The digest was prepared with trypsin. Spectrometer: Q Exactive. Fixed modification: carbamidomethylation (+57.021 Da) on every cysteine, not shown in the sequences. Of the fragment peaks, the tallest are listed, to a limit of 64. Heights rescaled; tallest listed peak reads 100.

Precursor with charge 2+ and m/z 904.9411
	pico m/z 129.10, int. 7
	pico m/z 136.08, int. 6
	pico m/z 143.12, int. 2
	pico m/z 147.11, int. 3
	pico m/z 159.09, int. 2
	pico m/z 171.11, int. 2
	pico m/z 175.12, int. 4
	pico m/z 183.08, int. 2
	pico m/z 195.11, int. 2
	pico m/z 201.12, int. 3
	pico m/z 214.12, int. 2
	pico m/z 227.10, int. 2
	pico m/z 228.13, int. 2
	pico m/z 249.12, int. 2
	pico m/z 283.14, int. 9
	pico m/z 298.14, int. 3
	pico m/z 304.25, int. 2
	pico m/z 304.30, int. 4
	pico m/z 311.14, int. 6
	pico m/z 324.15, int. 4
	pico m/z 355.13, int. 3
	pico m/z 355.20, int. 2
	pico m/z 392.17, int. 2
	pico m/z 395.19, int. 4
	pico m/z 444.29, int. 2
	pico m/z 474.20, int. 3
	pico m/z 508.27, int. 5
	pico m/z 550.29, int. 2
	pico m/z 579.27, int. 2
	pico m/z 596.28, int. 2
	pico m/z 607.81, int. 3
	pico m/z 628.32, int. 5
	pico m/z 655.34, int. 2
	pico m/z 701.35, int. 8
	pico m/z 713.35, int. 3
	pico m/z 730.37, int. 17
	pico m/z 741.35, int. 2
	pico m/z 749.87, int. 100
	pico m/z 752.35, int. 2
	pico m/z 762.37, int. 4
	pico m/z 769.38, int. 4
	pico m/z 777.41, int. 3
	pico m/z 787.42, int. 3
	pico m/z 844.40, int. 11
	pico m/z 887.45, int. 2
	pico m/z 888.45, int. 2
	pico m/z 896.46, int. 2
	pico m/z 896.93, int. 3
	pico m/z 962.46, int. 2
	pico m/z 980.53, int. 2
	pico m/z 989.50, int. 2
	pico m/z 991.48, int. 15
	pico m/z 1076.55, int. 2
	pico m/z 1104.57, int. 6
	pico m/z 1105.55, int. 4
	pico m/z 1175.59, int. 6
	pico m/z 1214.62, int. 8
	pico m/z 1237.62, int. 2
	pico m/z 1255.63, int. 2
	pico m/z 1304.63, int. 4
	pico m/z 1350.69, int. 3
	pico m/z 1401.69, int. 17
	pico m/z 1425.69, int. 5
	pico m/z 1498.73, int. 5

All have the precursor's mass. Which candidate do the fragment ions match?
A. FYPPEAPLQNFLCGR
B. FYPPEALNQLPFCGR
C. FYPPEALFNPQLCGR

Option C.

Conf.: very strong
Fragment assignments: Imm-Y 136.08, y1 175.12, internal PP 195.11, internal PE 227.10, a2 283.14, internal PEA 298.14, b2 311.14, internal PPE 324.15, y3 392.17, internal PPEA 395.19, internal PPEAL 508.27, internal PPEALF 655.34, y12^2+ 701.35, y6-NH3 713.35, y6 730.37, y13-NH3^2+ 741.35, y13^2+ 749.87, y7 844.40, y8 991.48, y9 1104.57, y10 1175.59, b11 1304.63, y12 1401.69, y13 1498.73